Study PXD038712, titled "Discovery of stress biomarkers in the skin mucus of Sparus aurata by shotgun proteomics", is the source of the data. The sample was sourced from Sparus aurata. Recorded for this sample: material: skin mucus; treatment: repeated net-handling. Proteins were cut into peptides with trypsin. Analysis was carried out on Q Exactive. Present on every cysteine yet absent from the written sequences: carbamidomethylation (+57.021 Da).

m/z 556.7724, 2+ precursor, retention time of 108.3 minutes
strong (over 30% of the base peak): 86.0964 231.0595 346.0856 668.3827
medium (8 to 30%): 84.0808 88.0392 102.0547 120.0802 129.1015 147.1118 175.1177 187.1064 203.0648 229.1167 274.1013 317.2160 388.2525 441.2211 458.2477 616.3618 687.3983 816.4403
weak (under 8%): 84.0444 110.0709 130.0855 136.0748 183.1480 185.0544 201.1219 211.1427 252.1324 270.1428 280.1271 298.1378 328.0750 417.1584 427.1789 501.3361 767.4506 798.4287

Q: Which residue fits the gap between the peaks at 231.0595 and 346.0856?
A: The separation is 115.0261, consistent with aspartate (D) at residue mass 115.0269.

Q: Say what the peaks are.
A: L/I immonium 86.10, a1 88.04, y1 175.12, int(PL-CO) 183.15, a2 203.06, int(PL) 211.14, b2 231.06, b3-H2O 328.08, b3 346.09, int(DDVP) 427.18, y3-NH3 441.22, y3 458.25, y5 668.38, y6 767.45

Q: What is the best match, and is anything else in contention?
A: DDDVPLPWR (near certain)

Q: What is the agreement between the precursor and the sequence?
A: The error is +0.4 ppm, given a calculated m/z of 556.7722.

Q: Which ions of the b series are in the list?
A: b2 and b3.